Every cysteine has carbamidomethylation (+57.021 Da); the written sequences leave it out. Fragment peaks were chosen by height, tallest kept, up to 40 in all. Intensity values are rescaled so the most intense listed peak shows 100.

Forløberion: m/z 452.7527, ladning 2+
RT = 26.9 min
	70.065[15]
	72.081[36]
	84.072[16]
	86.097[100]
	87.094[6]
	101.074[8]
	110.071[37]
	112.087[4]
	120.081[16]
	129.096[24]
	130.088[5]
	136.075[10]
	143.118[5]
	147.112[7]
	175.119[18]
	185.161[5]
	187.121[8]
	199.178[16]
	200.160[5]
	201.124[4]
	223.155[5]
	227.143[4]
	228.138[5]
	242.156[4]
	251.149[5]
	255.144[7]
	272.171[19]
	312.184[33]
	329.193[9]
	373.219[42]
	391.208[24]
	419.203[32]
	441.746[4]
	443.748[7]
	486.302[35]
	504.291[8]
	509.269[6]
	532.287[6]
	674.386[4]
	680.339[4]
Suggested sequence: (-17.03)-QGLHITPR (near certain, 99%)
Modifications: cyclisation to pyroglutamate on the N-terminus
Formula: C40H65N13O11
Calculated mass: 903.4927 Da
Precursor mass error: -2.0 ppm
Intensity explained: 65%
Backbone bonds with an ion: 5 of 7
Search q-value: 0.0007
Measured neutral mass: 903.491 Da
Order taken from the database: Q1-L3
Identified fragments: {"175.119": "y_1", "272.171": "y_2", "373.219": "y_3", "486.302": "y_4", "312.184": "y_5++", "419.203": "b_4", "532.287": "b_5", "255.144": "y_2-NH3", "391.208": "a_4", "504.291": "a_5", "443.748": "precursor-H2O++", "223.155": "internal LH-CO", "251.149": "internal LH", "70.065": "immonium P", "86.097": "immonium L/I", "110.071": "immonium H", "112.087": "immonium R-NH3"}

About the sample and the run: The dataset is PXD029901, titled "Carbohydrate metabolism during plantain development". Sample organism: Musa AAB Group. Experimental condition: material: fruit pulp; extract: phenol extraction, ammonium acetate precipitation, tryptic digest. The protein sample was treated with trypsin for digestion. Instrument for these spectra: Q Exactive.